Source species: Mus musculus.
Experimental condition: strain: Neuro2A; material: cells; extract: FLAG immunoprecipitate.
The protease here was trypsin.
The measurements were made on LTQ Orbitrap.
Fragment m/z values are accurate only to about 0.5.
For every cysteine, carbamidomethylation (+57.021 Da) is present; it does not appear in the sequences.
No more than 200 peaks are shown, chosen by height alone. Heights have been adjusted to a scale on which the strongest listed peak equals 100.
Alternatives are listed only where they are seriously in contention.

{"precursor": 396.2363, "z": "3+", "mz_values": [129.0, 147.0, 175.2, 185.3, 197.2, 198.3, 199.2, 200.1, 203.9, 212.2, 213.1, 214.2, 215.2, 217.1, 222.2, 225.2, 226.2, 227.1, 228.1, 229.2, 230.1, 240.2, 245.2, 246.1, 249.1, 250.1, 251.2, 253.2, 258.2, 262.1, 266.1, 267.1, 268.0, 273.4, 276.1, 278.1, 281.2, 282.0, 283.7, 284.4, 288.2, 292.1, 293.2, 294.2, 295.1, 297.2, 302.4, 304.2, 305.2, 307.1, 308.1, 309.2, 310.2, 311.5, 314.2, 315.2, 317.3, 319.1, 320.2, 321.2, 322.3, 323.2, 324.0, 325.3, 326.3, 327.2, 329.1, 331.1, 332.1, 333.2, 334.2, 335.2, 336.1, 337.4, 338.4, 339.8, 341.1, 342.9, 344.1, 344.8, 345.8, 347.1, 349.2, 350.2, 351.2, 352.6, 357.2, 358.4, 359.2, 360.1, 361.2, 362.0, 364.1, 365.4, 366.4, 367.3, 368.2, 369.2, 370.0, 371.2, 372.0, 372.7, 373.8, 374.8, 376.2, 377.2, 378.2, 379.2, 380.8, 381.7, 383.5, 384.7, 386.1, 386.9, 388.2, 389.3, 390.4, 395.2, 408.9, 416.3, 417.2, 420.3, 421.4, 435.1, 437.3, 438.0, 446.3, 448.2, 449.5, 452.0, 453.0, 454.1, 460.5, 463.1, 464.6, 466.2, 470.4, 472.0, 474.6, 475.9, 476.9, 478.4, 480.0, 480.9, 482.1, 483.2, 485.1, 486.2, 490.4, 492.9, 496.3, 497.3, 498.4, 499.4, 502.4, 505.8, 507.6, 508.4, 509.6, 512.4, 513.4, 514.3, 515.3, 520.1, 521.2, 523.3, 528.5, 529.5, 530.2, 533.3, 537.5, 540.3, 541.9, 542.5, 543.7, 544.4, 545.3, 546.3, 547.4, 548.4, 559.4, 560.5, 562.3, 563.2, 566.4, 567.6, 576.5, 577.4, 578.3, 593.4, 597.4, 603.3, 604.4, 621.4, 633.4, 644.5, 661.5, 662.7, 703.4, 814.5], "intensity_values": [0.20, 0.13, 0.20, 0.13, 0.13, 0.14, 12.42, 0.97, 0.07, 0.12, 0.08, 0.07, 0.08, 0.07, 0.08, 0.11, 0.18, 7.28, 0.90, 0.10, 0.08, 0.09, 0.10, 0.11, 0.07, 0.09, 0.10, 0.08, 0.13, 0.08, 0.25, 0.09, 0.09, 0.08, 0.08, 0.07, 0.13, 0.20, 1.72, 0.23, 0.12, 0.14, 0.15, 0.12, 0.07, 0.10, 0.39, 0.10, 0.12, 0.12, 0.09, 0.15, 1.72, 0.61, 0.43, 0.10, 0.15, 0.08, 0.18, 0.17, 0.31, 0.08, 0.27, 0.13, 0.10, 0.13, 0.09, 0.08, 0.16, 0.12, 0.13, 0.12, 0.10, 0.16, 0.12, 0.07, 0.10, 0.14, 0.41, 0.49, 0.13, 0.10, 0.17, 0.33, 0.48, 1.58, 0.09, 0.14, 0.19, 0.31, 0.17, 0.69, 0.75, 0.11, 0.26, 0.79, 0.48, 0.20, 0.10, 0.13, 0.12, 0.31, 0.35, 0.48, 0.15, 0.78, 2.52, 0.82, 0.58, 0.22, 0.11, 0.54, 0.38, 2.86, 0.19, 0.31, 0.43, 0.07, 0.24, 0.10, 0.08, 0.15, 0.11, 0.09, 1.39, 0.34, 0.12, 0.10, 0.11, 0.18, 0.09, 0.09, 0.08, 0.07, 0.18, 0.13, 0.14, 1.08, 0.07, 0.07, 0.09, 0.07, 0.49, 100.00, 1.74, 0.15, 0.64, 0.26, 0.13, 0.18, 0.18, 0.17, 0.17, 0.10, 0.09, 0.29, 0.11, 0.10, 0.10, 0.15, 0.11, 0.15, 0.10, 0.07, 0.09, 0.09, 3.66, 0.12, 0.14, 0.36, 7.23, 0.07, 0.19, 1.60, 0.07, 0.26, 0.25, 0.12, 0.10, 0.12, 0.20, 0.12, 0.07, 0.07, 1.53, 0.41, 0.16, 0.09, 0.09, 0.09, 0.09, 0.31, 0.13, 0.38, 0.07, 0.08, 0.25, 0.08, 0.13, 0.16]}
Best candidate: LISGIHPPPQK
Reliability: 99%
Also possible: -
Modifications: none | Elemental formula: C55H91N15O14 | Monoisotopic mass: 1185.6870 Da | Precursor mass error: +0.1 ppm | Matched intensity: 71% | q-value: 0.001 | Species: Mus musculus
Ion assignments: 480.9 is y9++, 537.5 is y10++, 227.1 is b2, 528.5 is y10-H2O++, 199.2 is a2